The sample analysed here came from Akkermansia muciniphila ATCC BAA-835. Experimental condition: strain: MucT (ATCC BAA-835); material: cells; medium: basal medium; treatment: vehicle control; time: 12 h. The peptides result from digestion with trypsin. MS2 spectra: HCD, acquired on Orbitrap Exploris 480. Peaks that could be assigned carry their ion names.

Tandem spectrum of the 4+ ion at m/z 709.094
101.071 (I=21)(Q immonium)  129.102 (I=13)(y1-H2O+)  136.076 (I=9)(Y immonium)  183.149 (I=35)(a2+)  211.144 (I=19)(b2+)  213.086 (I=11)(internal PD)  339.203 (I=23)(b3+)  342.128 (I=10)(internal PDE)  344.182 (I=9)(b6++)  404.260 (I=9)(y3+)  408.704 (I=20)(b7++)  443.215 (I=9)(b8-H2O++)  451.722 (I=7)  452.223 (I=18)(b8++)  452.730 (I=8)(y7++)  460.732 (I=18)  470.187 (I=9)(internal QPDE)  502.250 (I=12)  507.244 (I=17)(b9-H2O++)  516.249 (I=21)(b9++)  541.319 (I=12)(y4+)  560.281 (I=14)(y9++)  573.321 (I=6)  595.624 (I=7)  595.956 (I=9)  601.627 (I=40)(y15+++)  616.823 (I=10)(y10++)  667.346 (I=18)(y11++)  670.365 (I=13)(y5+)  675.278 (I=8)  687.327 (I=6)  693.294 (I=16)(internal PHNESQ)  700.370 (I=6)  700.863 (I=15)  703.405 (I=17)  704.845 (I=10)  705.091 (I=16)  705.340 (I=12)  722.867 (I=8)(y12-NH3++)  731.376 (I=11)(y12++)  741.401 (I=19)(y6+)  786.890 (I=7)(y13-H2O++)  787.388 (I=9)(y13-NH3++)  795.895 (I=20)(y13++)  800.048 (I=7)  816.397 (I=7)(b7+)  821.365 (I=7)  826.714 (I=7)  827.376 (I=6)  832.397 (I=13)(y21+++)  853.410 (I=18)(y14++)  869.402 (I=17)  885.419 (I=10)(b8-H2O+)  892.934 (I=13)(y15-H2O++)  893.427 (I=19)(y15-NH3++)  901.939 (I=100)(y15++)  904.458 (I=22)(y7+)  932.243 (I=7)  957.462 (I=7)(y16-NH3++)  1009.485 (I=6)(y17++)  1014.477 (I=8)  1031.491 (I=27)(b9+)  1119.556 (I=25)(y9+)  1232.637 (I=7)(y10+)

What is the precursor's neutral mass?
Mass (neutral) 2832.347 Da, computed as (m/z − 1.00728) × 4.

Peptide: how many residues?
24 residues in total.

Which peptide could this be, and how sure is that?
PLQPHNESQPDEQTLSQYAEHTRK (high)